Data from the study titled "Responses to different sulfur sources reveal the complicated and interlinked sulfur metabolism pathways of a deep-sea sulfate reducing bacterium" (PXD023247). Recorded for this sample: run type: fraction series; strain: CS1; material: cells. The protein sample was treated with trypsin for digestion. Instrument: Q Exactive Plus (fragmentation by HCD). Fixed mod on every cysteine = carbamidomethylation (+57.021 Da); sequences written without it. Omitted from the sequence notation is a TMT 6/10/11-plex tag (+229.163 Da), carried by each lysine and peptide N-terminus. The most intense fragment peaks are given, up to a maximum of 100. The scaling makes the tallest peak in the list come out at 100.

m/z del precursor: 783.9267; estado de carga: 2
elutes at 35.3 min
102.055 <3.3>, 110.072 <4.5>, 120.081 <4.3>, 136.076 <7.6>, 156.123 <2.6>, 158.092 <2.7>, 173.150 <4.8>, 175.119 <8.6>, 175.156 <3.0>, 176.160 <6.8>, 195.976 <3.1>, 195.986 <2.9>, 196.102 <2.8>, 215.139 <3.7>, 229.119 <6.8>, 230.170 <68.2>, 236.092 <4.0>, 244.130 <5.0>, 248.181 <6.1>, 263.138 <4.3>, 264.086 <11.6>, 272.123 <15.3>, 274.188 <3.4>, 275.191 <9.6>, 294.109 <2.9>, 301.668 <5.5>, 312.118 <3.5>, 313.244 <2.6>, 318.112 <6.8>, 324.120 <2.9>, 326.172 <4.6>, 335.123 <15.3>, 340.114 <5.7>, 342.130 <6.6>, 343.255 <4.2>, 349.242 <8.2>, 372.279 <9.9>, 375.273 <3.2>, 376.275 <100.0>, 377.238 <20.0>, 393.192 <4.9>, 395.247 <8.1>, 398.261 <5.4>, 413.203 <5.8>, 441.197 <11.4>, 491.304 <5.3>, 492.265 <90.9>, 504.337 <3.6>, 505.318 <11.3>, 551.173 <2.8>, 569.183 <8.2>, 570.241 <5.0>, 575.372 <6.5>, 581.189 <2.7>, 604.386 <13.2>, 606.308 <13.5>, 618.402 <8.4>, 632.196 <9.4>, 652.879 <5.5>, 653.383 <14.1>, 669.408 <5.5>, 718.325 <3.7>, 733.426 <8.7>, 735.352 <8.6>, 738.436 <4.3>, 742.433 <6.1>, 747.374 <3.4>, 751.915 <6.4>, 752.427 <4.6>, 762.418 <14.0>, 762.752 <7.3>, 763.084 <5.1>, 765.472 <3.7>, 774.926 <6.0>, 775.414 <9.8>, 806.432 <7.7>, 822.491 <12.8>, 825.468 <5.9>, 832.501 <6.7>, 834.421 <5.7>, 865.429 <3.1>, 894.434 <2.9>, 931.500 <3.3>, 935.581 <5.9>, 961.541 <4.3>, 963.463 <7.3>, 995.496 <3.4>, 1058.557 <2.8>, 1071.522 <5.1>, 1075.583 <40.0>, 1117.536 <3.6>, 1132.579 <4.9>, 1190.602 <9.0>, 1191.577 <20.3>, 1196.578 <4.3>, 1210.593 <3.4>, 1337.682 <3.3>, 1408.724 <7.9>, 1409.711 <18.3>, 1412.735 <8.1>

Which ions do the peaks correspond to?
376.275 (y1), 491.304 (y2), 604.386 (y3), 733.426 (y4), 832.501 (y5), 961.541 (y6), 1075.583 (y7), 1190.602 (y8), 377.238 (b1), 492.265 (b2), 606.308 (b3), 735.352 (b4), 834.421 (b5), 963.463 (b6), 1191.577 (b8), 1058.557 (y7-NH3), 718.325 (b4-NH3), 349.242 (a1), 774.926 (parent-H2O²⁺), 775.414 (parent-NH3²⁺), 229.119 (int EV), 102.055 (immonium E), 120.081 (immonium F), 230.170 (whole tag)

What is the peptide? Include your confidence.
FN(+0.98)NEVELDK
Assignment confidence: 0.99